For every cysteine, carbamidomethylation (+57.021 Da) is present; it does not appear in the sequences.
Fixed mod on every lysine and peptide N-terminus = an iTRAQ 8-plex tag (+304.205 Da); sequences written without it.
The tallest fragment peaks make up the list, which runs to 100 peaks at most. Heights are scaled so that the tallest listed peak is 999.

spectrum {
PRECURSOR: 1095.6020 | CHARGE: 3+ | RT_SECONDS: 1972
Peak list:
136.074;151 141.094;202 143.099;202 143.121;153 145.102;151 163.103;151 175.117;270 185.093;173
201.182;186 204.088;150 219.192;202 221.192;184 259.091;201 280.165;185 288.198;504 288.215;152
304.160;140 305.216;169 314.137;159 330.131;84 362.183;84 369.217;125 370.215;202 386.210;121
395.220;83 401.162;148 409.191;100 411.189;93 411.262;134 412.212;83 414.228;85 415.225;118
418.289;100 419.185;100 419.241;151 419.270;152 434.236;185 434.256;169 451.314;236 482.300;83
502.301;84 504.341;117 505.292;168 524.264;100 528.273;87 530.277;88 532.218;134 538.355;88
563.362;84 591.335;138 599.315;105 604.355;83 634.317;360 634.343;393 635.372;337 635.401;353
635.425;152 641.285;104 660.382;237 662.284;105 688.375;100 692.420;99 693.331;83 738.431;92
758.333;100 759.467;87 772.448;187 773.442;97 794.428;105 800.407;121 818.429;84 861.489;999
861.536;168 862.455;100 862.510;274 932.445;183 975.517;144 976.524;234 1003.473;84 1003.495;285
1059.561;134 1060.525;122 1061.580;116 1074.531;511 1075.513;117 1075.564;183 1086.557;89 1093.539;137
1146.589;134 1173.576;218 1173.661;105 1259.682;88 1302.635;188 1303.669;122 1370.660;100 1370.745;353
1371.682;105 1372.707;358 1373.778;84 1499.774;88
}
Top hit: EAEPSNAAVESEPLPSIIAVDPEPSK
Posterior probability: 0.99
Competing matches: n/a
Mods: only the fixed ones | Chemical formula: C130[13C]14H234N34[15N]2O50 | Precursor error: +16.9 ppm | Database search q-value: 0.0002 | Protein: Proton pump-interactor (Ahy_A10g046850, A0A445B0V3) | Position in protein: 451-476 | Organism: Arachis hypogaea
Assigned peaks: y(1) at 451.31 | y(2) at 538.36 | y(3) at 635.40 | y(5) at 861.49 | y(6) at 976.52 | b(1) at 434.26 | b(2) at 505.29 | b(3) at 634.34 | b(5) at 818.43 | b(6) at 932.45 | b(7) at 1003.50 | b(8) at 1074.53 | b(10) at 1302.64 | b(5)-H2O at 800.41 | b(11)-H2O at 1371.68 | internal EPS at 314.14 | internal PEPS at 411.19 | internal LPSI at 411.26

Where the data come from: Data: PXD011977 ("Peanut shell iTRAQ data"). Sampled organism(s): Arachis hypogaea. Digestion: trypsin. Instrument | TripleTOF 5600.